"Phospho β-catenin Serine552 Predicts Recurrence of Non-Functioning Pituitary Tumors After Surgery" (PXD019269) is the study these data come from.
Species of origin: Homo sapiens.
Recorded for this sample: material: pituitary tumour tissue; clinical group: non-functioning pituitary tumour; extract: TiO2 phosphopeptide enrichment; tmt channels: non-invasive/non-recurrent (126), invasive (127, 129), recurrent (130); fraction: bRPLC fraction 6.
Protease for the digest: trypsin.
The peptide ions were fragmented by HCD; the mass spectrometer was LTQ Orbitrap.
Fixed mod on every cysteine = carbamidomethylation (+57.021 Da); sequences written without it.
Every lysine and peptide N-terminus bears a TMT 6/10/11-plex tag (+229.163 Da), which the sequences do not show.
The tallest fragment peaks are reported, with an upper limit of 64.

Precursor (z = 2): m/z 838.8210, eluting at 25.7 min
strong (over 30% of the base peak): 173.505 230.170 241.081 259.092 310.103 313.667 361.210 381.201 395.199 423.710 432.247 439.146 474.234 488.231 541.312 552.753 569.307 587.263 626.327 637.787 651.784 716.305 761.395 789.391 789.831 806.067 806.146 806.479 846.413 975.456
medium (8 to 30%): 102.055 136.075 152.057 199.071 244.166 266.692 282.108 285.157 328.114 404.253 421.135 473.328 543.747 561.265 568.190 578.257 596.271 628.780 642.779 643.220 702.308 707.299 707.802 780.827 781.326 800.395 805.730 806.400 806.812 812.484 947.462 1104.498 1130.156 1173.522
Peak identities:
  361.210 b1
  432.247 b2
  569.307 b3
  626.327 b4
  789.391 b5
  846.413 b6
  423.710 b6^2+
  975.456 b7
  488.231 b7^2+
  1104.498 b8
  552.753 b8^2+
  259.092 y2-18
  543.747 b8-18^2+
  1173.522 b9-98
  587.263 b9-98^2+
  651.784 b10-98^2+
  716.305 b11-98^2+
  404.253 a2
  541.312 a3
  761.395 a5
  947.462 a7
  789.831 p-98^2+
  102.055 E immonium
  136.075 Y immonium
  230.170 tag ion
First choice: MAHGYGEES[Phospho]EEE - secure
Mods: phosphorylation on S9 | Formula: C63[13C]4H99N15[15N]O30PS | Precursor error: -0.1 ppm | Intensity explained: 57% | Bonds covered: 8 of 11 | From protein: Secretogranin-1 (CHGB, P05060) | Protein positions: 397-408 | Peptide ends: one end was not made by the enzyme | Residues whose order the peaks leave open: S9-E12